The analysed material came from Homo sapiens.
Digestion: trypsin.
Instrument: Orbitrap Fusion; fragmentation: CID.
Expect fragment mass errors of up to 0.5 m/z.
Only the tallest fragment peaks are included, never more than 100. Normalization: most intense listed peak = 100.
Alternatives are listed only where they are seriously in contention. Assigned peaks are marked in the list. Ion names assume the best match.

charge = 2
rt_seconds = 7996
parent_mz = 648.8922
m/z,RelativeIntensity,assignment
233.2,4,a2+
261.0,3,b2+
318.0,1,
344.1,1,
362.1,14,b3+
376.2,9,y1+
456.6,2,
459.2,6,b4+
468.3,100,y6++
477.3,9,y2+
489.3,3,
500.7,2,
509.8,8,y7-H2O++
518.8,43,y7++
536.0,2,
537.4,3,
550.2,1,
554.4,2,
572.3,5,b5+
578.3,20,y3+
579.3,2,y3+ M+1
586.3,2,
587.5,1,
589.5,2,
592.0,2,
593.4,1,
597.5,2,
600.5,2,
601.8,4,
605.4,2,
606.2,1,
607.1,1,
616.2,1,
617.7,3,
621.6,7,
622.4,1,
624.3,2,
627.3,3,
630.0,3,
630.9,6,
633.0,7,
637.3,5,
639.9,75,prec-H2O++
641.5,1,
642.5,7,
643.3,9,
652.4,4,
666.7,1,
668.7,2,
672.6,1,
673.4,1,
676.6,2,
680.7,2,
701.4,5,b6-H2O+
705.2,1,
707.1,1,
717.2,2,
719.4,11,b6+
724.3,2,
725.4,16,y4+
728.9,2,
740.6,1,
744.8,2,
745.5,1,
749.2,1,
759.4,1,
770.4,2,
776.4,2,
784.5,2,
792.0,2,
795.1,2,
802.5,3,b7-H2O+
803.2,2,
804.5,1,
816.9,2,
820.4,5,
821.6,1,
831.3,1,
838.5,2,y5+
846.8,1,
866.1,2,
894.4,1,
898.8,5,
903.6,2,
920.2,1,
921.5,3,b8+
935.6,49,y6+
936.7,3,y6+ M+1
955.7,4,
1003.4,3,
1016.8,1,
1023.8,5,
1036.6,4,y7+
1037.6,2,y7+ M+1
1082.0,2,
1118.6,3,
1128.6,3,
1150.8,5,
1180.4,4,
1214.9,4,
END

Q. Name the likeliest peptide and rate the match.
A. {"FLTPLFTTK(+229.16)": "99%"}

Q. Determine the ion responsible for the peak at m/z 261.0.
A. m/z 261.0 represents b2+, namely the first 2 residues (FL), charge 1+.

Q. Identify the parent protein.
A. Ammonium transporter Rh type A (RHAG, Q02094), residues 313 to 321.

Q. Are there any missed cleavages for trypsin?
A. None were missed.